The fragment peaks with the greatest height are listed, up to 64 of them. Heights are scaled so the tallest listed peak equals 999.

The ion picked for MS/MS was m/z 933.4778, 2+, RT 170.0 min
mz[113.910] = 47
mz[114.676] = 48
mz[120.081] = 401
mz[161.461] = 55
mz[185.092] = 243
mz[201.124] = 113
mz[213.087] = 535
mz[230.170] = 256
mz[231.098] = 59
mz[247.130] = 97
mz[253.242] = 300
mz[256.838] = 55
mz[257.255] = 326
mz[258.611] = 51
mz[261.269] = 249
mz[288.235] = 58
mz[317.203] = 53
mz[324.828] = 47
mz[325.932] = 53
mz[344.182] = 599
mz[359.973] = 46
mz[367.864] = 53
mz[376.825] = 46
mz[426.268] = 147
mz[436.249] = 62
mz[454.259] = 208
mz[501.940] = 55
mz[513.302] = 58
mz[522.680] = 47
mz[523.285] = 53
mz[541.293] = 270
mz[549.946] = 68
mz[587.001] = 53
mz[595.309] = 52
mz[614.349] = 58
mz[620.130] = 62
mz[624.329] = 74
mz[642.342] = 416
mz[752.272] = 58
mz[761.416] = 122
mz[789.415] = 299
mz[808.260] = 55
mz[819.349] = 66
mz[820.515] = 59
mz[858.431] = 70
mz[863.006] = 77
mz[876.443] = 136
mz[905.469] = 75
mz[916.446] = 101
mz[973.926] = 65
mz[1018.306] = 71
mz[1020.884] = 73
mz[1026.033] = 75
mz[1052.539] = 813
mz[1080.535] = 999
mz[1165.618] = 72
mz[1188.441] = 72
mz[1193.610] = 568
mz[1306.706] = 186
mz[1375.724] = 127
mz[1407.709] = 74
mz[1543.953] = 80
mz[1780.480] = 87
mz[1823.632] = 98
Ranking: {"[TMT6plex]-SHSTFSGFLISEPDI": "secure"}
PTMs: a TMT 6/10/11-plex tag on the N-terminus
Monoisotopic mass: 1864.9410 Da
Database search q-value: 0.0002
Measured neutral mass: 1864.941 Da
Fragment assignments:
120.081,immonium F
185.092,internal-PD-CO
201.124,internal-IS
213.087,internal-PD
230.170,whole tag
247.130,y2
317.203,b1
344.182,y3
426.268,a2
436.249,b2-H2O
454.259,b2
513.302,a3
523.285,b3-H2O
541.293,b3
614.349,a4
624.329,b4-H2O
642.342,b4
761.416,a5
789.415,b5
858.431,b6-H2O
876.443,b6
1052.539,a8
1080.535,b8
1165.618,a9
1193.610,b9
1306.706,b10
1375.724,b11-H2O

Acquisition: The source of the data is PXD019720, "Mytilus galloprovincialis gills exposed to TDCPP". Sample origin: Mytilus galloprovincialis. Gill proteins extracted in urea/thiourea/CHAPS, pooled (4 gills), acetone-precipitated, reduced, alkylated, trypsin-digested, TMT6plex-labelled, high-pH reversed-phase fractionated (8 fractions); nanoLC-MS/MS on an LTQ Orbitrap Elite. Sample conditions: run type: fraction series; material: gills; mixed conditions: control, solvent control (acetone) and TDCPP 10 µg/L at 7 and 28 days; extract: high pH reversed-phase peptide fraction; fraction: fraction 6. The proteins were cleaved with trypsin. MS instrument: LTQ Orbitrap Elite.